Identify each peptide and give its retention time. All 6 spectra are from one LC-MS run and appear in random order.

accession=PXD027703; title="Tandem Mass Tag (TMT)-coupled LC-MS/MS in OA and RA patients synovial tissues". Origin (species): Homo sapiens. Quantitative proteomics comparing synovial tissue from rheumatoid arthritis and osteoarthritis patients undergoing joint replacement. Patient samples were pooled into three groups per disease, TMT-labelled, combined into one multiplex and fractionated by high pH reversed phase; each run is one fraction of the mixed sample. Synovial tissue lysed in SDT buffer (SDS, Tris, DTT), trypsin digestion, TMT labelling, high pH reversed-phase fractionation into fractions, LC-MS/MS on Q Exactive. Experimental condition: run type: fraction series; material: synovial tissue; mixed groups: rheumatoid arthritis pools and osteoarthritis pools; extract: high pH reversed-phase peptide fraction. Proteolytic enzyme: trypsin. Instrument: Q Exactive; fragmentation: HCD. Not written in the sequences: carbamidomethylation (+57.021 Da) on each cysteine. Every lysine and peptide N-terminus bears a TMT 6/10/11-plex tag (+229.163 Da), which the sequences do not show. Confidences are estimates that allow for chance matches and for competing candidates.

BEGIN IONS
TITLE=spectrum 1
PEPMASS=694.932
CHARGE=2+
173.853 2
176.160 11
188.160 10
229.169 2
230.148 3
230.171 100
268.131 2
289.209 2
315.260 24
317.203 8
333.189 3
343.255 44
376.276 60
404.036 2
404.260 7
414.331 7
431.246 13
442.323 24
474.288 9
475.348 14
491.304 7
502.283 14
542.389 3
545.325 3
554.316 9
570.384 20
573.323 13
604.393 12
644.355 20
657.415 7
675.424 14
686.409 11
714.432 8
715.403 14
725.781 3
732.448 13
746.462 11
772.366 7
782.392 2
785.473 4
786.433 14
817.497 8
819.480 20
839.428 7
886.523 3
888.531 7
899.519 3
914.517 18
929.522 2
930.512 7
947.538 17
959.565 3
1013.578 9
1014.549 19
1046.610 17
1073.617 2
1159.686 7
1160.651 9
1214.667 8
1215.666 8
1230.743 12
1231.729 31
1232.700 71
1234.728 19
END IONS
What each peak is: 376.276: y1, 475.348: y2, 604.393: y3, 675.424: y4, 732.448: y5, 819.480: y6, 947.538: y7, 1046.610: y8, 343.255: b1, 442.323: b2, 570.384: b3, 657.415: b4, 714.432: b5, 785.473: b6, 914.517: b7, 1013.578: b8, 929.522: y7-H2O, 930.512: y7-NH3, 315.260: a1, 414.331: a2, 542.389: a3, 886.523: a7, 686.409: p-NH3^2, 230.171: whole tag
Peptide: LVQSGAEVK 99%
tR = 24.1 min

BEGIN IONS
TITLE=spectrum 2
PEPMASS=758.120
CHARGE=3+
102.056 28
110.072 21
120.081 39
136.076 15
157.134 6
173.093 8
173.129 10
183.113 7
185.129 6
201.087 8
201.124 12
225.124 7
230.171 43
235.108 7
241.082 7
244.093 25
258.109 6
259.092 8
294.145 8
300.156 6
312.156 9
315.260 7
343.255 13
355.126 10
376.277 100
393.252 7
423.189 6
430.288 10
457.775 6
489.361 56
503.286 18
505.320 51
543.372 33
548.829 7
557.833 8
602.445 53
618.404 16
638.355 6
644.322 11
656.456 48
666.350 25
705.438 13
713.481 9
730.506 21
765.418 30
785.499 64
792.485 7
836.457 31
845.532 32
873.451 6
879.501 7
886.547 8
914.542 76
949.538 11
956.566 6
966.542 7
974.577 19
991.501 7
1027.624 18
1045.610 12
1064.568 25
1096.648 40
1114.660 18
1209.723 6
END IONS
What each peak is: 376.277: y1, 489.361: y2, 602.445: y3, 730.506: y4, 845.532: y5, 974.577: y6, 1045.610: y7, 343.255: b1, 430.288: b2, 543.372: b3, 656.456: b4, 785.499: b5, 914.542: b6, 1027.624: b7, 1114.660: b8, 713.481: y4-NH3, 956.566: y6-H2O, 1096.648: b8-H2O, 1209.723: b9-H2O, 315.260: a1, 886.547: a6, 157.134: internal LA-CO, 173.093: internal AE-CO, 173.129: internal SL-CO, 183.113: internal SL-H2O, 185.129: internal LA, 201.087: internal AE, 201.124: internal SL, 241.082: internal EE-H2O, 244.093: internal N[+0.9840]Q, 259.092: internal EE, 102.056: E immonium, 230.171: whole tag
Peptide: LSLLEELSLAEN[+0.9840]QLLK 99%
tR = 56.0 min

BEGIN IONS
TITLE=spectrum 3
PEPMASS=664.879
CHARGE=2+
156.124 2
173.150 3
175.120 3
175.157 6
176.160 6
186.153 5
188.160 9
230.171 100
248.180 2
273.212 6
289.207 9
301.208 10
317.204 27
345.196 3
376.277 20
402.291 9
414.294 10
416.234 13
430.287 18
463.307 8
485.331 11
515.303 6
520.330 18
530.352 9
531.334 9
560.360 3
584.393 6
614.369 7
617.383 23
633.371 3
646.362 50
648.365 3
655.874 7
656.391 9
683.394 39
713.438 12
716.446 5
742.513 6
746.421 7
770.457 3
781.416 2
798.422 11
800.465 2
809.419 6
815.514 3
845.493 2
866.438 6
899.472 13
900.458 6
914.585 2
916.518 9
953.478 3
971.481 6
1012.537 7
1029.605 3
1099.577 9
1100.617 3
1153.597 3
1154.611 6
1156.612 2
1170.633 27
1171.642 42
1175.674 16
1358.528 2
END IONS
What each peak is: 376.277: y1, 463.307: y2, 520.330: y3, 683.394: y4, 798.422: y5, 899.472: y6, 317.204: b1, 430.287: b2, 531.334: b3, 646.362: b4, 809.419: b5, 866.438: b6, 953.478: b7, 289.207: a1, 402.291: a2, 655.874: p-H2O^2, 230.171: whole tag
Peptide: SLTDYGSK 99%
tR = 24.0 min

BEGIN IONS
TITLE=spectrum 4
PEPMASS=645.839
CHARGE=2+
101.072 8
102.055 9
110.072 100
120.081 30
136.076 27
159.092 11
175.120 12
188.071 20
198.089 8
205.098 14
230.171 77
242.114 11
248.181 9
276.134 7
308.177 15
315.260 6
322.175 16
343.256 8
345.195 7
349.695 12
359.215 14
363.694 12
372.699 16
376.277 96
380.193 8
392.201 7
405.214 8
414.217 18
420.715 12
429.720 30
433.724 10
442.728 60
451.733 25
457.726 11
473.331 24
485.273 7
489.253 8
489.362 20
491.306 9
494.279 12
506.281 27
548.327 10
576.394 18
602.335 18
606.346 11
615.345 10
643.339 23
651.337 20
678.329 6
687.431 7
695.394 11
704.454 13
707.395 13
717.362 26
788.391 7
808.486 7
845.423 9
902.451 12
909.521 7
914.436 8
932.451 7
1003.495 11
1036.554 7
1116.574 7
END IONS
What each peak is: 205.098: y1, 276.134: y2, 932.451: y8, 359.215: b1, 506.281: b2, 643.339: b3, 372.699: b4^2, 845.423: b5, 902.451: b6, 451.733: b6^2, 914.436: y8-H2O, 457.726: y8-H2O^2, 363.694: b4-H2O^2, 414.217: b5-H2O^2, 442.728: b6-H2O^2, 615.345: a3, 102.055: E immonium, 110.072: H immonium, 120.081: F immonium, 159.092: W immonium, 230.171: whole tag
Peptide: EFHTTGLAW 99%
tR = 39.1 min

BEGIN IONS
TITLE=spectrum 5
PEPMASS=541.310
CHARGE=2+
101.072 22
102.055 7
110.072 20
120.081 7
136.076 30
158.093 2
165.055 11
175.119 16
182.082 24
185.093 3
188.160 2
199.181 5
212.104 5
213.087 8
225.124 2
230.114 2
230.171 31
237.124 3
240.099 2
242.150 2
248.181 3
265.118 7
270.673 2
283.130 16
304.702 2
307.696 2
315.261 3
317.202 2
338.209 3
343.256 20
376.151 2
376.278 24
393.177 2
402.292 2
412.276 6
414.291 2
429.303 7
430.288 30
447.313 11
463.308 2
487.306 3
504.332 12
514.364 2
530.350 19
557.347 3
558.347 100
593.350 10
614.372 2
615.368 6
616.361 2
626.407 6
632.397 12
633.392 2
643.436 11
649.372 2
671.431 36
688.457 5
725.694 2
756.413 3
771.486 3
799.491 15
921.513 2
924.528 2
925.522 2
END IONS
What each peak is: 182.082: y1, 283.130: y2, 343.256: b1, 430.288: b2, 558.347: b3, 671.431: b4, 799.491: b5, 265.118: y2-H2O, 393.177: y3-H2O, 412.276: b2-H2O, 315.261: a1, 402.292: a2, 530.350: a3, 643.436: a4, 212.104: internal QT-H2O, 230.114: internal QT, 242.150: internal QL, 101.072: Q immonium, 136.076: Y immonium, 230.171: whole tag
Peptide: LSQLQTY 99%
tR = 33.2 min

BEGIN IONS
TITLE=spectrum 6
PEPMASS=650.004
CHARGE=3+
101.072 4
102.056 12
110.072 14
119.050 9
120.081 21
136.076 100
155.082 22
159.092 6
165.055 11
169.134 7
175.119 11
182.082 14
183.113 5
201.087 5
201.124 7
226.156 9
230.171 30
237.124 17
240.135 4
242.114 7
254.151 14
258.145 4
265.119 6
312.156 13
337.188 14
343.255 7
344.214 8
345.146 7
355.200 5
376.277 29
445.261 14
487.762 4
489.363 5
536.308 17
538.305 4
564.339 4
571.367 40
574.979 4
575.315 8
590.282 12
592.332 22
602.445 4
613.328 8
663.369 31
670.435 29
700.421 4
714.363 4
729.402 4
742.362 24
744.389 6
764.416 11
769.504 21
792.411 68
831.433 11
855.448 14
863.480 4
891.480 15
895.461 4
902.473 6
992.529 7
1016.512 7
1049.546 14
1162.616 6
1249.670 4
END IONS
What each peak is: 182.082: y1, 345.146: y2, 344.214: b1, 445.261: b2, 592.332: b3, 663.369: b4, 792.411: b5, 891.480: b6, 992.529: b7, 1049.546: b8, 1249.670: b10, 564.339: a3, 764.416: a5, 863.480: a6, 240.135: internal VTG-H2O, 242.114: internal SPG, 254.151: internal PGV, 258.145: internal VTG, 355.200: internal GLSP, 102.056: E immonium, 120.081: F immonium, 136.076: Y immonium, 230.171: whole tag
Peptide: NTFAEVTGLSPGVTYY 99%
tR = 47.7 min